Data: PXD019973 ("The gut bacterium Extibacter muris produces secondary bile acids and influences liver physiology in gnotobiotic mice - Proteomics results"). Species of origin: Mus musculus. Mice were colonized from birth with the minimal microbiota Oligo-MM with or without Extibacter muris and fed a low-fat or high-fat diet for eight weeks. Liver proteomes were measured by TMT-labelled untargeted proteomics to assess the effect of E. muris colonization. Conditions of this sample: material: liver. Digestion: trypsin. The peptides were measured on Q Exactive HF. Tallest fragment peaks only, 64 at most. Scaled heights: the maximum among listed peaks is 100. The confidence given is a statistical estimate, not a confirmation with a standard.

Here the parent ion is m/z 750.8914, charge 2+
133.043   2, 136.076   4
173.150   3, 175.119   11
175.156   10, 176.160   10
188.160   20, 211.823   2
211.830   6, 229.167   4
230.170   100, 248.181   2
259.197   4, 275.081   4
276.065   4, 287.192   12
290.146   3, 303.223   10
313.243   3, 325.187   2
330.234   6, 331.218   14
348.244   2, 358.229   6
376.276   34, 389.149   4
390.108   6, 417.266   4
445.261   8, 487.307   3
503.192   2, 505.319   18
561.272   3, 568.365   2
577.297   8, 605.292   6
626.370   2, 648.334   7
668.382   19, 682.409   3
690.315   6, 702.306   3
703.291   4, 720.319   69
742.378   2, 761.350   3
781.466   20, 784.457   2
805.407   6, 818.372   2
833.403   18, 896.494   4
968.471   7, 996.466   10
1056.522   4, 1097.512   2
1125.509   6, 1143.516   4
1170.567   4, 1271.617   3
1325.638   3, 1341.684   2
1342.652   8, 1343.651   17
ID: [TMT6plex]-TNC[Carbamidomethyl]DLYEK[TMT6plex]
Confidence: 99%
PTMs: a TMT 6/10/11-plex tag on the N-terminus, carbamidomethylation on C3 and a TMT 6/10/11-plex tag on K8
Calculated monoisotopic mass: 1499.7696 Da
Bond coverage: 7 of 7
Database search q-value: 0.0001
Organism: Mus musculus
Observed mass: 1499.768 Da
Fragment annotation:
  133.043 Imm-C(cam)
  136.076 Imm-Y
  230.170 whole tag
  275.081 int NC[Carbamidomethyl]
  276.065 int C[Carbamidomethyl]D
  303.223 a1
  331.218 b1
  376.276 y1
  389.149 int C[Carbamidomethyl]DL
  390.108 int NC[Carbamidomethyl]D
  417.266 a2
  445.261 b2
  487.307 y2-H2O
  503.192 int NC[Carbamidomethyl]DL
  505.319 y2
  577.297 a3
  605.292 b3
  668.382 y3
  702.306 b4-H2O
  703.291 b4-NH3
  720.319 b4
  742.378 precursor-NH3^2+
  781.466 y4
  805.407 a5
  833.403 b5
  896.494 y5
  968.471 a6
  996.466 b6
  1056.522 y6
  1097.512 a7
  1125.509 b7
  1170.567 y7